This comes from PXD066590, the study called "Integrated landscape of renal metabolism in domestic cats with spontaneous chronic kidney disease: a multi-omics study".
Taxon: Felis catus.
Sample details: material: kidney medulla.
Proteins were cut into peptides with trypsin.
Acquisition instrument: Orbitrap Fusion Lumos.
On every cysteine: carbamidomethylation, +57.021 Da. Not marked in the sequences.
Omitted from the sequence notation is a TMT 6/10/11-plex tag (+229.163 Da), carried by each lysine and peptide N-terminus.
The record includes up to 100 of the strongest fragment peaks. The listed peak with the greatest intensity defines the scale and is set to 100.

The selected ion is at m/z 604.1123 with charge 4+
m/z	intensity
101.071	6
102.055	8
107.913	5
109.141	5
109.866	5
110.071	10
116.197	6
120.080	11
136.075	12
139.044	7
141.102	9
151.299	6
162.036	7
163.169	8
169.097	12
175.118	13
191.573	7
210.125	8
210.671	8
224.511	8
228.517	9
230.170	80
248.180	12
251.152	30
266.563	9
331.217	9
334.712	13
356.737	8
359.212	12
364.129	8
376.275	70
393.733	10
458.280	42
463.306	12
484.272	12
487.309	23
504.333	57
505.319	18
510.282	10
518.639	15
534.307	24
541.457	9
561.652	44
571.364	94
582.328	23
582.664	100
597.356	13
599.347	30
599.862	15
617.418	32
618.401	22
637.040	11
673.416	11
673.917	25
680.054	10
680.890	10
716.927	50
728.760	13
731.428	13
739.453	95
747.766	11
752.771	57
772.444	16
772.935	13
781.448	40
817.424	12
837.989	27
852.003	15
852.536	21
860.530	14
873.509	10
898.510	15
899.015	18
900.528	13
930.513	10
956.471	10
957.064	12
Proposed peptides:
1. RDLPGALDEKELIEK [99%]
Bonds covered: 10 of 14 | Source protein: ARF like GTPase 8A (A0ABI7XNI5) | Residues: 142-156 | Protein's organism: Felis catus | Order taken from the database: R1-D2, G5-L7, E9-K10
Annotated peaks: 376.275 is y_1; 505.319 is y_2; 618.401 is y_3; 860.530 is y_5; 673.917 is y_7++; 731.428 is y_8++; 852.003 is y_11++; 900.528 is y_12++; 957.064 is y_13++; 251.152 is b_2++; 534.307 is b_8++; 518.639 is b_10+++; 561.652 is b_11+++; 898.510 is b_12++; 599.347 is b_12+++; 637.040 is b_13+++; 680.054 is b_14+++; 487.309 is y_2-H2O; 484.272 is b_2-NH3; 597.356 is b_3-NH3; 102.055 is imm. E; 230.170 is whole tag; 899.015 is b_12++ iso1